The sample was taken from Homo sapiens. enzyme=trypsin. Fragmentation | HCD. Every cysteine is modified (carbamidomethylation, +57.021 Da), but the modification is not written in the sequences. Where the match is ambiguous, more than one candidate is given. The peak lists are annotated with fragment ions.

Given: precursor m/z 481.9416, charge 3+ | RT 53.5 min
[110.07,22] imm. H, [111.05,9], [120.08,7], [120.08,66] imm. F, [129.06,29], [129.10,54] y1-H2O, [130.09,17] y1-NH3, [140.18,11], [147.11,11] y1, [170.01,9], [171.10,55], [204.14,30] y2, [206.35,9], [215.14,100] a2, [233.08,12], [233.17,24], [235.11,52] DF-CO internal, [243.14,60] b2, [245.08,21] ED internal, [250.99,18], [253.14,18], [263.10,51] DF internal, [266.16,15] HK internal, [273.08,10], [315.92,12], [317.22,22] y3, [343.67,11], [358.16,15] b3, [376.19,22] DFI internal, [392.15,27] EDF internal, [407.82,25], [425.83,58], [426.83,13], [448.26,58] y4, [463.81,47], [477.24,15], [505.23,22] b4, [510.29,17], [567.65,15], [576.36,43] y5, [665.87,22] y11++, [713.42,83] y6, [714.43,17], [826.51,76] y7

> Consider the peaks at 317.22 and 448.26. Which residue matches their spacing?
Gap: 131.04 | Match: methionine (M) | Residue mass: 131.04

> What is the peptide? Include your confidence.
IEDFILHKMLGK
Estimated confidence: 99%

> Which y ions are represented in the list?
y1, y2, y3, y4, y5, y6, y7 and y11.

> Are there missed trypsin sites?
1, located after K8.

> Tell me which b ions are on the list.
b2, b3 and b4.

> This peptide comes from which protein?
Protein kinase C theta type (PRKCQ, Q04759), residues 377 to 388.